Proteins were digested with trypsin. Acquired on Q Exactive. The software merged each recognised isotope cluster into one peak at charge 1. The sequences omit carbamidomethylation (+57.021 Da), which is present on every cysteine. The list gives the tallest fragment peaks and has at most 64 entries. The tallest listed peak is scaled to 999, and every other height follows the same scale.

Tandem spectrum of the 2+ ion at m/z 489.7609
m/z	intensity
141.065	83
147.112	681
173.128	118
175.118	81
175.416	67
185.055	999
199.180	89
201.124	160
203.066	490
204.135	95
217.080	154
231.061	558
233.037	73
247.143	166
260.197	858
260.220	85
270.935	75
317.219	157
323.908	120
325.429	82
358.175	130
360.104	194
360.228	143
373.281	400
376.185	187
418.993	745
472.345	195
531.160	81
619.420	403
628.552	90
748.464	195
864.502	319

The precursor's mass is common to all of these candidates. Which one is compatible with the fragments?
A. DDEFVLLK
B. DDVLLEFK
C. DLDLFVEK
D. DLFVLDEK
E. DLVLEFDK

A (DDEFVLLK).

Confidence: almost certain, 99%
Fragment matches: 147.112 -> y1; 203.066 -> a2; 231.061 -> b2; 247.143 -> int FV; 260.197 -> y2; 358.175 -> int EFV-H2O; 360.104 -> b3; 360.228 -> int FVL; 373.281 -> y3; 376.185 -> int EFV; 472.345 -> y4; 619.420 -> y5; 748.464 -> y6